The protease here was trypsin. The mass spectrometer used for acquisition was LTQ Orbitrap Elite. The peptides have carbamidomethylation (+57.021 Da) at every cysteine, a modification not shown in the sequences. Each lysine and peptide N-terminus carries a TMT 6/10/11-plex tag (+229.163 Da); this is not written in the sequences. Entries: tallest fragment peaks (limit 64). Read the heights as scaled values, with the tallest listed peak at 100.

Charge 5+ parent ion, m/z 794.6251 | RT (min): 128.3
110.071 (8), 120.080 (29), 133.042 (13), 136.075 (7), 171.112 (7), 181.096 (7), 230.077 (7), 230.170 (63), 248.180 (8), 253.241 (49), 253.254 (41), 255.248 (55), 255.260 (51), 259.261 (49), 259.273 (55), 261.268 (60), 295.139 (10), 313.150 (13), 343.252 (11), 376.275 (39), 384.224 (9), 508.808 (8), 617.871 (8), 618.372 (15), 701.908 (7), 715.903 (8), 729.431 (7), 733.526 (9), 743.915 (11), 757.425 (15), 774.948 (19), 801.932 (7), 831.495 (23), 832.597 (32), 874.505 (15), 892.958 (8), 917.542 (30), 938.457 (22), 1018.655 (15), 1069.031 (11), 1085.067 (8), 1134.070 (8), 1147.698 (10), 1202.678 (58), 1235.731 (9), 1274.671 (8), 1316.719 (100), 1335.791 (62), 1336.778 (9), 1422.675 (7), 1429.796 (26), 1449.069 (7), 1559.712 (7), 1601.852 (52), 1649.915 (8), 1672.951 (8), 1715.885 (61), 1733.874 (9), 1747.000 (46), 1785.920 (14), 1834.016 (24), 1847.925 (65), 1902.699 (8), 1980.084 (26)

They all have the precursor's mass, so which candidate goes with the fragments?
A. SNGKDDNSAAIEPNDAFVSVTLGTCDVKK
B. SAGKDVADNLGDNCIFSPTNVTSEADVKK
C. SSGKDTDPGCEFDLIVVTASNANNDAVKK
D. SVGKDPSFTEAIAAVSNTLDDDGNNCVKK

The answer is B.

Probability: 0.99
Ions assigned: Imm-F = 120.08 | Imm-C(cam) = 133.04 | int. VA = 171.11 | int. DN = 230.08 | whole tag = 230.17 | int. PTN-H2O = 295.14 | int. PTN = 313.15 | y1+ = 376.28 | b6++ = 508.81 | y7++ = 617.87 | y2+ = 733.53 | b11++ = 743.92 | y10++ = 774.95 | y3+ = 832.60 | b5+ = 917.54 | b14++ = 938.46 | y5+ = 1018.66 | y6+ = 1147.70 | b8+ = 1202.68 | b9+ = 1316.72 | y8+ = 1335.79 | b10+ = 1429.80 | b12+ = 1601.85 | y11+ = 1649.92 | b13+ = 1715.89 | y12+ = 1747.00 | y13+ = 1834.02